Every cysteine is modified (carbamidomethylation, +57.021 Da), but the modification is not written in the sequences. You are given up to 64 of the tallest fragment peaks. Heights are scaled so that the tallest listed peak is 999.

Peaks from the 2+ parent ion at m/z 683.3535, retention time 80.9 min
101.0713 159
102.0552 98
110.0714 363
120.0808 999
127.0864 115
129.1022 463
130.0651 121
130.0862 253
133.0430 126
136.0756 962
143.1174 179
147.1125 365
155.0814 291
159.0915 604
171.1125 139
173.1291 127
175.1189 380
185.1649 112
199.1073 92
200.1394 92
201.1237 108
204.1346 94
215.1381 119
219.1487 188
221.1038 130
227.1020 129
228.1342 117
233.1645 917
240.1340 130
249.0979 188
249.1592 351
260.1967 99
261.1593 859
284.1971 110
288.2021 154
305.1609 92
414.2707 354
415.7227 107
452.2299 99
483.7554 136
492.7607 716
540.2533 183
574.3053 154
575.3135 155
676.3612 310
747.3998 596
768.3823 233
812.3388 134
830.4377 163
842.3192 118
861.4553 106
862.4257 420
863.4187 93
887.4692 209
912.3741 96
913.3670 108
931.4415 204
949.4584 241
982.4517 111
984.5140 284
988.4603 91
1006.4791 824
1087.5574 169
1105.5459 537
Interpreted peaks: imm. E = 102.0552, imm. F = 120.0808, y1 = 175.1189, a2 = 233.1645, b2 = 261.1593, y2 = 288.2021, y5 = 575.3135, y6 = 676.3612, y7 = 747.3998, y8 = 862.4257, b10-H2O = 931.4415, b10 = 949.4584, y10-H2O = 988.4603, y10 = 1006.4791, y11 = 1105.5459
Potential peptides:
#1 IFVGSN[+0.9840]ATGTELR	0.99
Modified residues: deamidation on N6; Elemental formula: C59H96N16O21; Theoretical neutral mass: 1364.6936 Da; Precursor error: -0.8 ppm; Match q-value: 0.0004; Protein: Synaptotagmin-2 (Syt2, P46097); Protein positions: 377-389; Observed mass: 1364.692 Da

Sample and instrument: This sample is of Mus musculus origin. Sample conditions: genotype: wild type. The peptides result from digestion with trypsin. Tandem mass spectra were obtained on Q Exactive Plus by means of HCD fragmentation.